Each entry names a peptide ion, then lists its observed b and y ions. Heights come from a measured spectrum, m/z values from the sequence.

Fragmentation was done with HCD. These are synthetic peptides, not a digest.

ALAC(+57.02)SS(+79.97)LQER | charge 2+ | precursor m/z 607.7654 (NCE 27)
175.119/24 y_1
185.128/100 b_2
256.166/33 b_3
304.162/20 y_2
432.220/24 y_3
480.186/50 y_7²⁺
515.705/53 y_8²⁺
545.304/14 y_4
572.247/22 y_9²⁺
712.303/15 y_5
799.335/50 y_6
959.365/35 y_7
1030.402/83 y_8

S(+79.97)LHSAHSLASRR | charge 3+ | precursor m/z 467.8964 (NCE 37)
175.119/63 y_1
245.148/3 y_4²⁺
253.094/3 b_4²⁺
301.690/3 y_5²⁺
345.206/10 y_6²⁺
413.736/16 y_7²⁺
418.252/7 y_3
449.254/22 y_8²⁺
489.289/14 y_4
492.770/100 y_9²⁺
561.300/19 y_10²⁺
602.373/7 y_5
617.842/3 y_11²⁺
689.405/10 y_6

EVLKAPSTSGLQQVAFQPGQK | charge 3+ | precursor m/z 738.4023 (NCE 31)
147.113/10 y_1
229.118/14 b_2
275.171/5 y_2
332.193/6 y_3
342.202/5 b_3
429.246/100 y_4
470.297/3 b_4
485.764/2 b_10²⁺
557.304/10 y_5
606.335/3 b_12²⁺
670.364/9 b_13²⁺
704.373/21 y_6
719.899/3 b_14²⁺
775.410/53 y_7
826.467/2 b_8
836.936/3 y_16²⁺
874.478/25 y_8
970.520/21 b_10
1002.537/12 y_9
1083.604/12 b_11
1130.595/4 y_10
1211.663/6 b_12